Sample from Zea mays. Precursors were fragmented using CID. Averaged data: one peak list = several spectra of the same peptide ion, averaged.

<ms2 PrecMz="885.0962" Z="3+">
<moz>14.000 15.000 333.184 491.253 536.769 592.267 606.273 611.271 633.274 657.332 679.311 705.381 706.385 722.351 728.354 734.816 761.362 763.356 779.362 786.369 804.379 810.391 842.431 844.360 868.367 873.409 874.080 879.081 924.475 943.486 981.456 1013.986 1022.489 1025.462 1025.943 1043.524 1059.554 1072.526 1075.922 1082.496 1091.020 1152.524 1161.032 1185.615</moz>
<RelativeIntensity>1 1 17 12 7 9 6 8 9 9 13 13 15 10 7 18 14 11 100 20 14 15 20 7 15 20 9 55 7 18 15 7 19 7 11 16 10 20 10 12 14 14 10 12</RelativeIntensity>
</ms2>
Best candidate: ELETHGSNLTEEQLETHTISAWK (99%)
Modified residues: none
Molecular formula: C114H177N31O42
Matched intensity: 57%
Peak labels: 333.184: y2; 491.253: y4; 536.769: y9++; 592.267: b5-H2O; 606.273: b11++; 657.332: y11++; 705.381: y6; 734.816: b13++; 761.362: y20+++; 786.369: y13++; 804.379: y21+++; 842.431: y7; 868.367: b8; 879.081: p-H2O+++; 943.486: y8; 981.456: b9; 1013.986: y18-NH3++; 1022.489: y18++; 1025.462: b18++; 1072.526: y9; 1082.496: b10; 1091.020: y19++; 1152.524: b21-NH3++; 1161.032: b21++; 1185.615: y10